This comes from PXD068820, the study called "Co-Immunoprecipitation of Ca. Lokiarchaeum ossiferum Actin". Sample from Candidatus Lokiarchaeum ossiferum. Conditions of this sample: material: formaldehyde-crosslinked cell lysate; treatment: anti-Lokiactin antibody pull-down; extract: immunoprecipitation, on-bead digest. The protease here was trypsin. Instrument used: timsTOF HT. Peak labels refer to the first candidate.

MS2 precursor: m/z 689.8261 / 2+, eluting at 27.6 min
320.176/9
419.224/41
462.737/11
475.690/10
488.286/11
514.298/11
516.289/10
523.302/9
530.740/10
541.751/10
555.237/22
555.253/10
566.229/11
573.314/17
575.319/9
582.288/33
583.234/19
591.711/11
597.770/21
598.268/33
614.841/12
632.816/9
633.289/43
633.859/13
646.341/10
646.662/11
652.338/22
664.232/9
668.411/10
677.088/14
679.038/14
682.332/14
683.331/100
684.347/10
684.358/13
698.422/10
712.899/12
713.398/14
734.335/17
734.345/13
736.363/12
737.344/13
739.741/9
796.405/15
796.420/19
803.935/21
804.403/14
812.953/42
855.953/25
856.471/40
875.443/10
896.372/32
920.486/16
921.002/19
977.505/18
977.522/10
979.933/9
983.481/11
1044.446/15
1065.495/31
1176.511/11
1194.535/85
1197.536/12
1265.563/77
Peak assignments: y4+ = 419.224, y5+ +Y = 582.288, y6+ +T = 683.331, y7+ +I = 796.420, y10+ +N[-17.0265]GD = 1065.495, y11+ +E = 1194.535, y11++ = 597.770, y12+ +A = 1265.563, y12++ = 633.289, b6+ = 583.234, y11-H2O+ = 1176.511, a6+ = 555.237
Potential peptides:
1) IAEN[-17.0265]GDITYNGTK, moderate, 70%
Measured neutral mass: 1377.638 Da